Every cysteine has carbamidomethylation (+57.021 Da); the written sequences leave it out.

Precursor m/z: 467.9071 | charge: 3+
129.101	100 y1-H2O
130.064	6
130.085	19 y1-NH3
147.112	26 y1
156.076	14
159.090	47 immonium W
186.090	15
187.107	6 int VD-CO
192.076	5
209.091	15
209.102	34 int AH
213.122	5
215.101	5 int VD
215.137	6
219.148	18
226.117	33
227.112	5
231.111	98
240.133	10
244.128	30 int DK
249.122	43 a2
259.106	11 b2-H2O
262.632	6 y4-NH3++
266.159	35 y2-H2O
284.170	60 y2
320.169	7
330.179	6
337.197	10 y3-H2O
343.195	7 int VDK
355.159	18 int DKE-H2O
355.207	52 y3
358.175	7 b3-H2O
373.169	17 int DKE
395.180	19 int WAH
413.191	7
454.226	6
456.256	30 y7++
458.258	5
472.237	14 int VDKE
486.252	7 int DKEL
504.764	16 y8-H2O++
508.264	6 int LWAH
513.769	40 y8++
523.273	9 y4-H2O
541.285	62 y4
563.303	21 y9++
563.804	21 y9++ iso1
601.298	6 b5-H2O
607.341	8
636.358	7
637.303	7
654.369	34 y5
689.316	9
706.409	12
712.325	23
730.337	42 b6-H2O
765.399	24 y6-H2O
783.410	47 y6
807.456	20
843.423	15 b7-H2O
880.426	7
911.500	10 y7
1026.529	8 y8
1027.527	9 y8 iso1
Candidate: EFVDKELWAHK (99%)
Theoretical neutral mass: 1400.7089 Da
Explained intensity: 73%
Bonds covered: 9 of 10
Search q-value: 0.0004
Protein: Acyl-CoA dehydrogenase domain protein (Fjoh_4756, A5FAM0)
Organism: Flavobacterium johnsoniae
Precursor neutral mass: 1400.699 Da
Residues whose order the peaks leave open: E1-F2

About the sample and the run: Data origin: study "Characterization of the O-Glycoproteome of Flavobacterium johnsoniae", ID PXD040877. The sample comes from Flavobacterium johnsoniae UW101. Conditions of this sample: strain: UW101; material: soluble fraction; extract: SDS-PAGE gel bands, trypsin digest. Digestion was done with trypsin. Spectrometer: Orbitrap Fusion Lumos.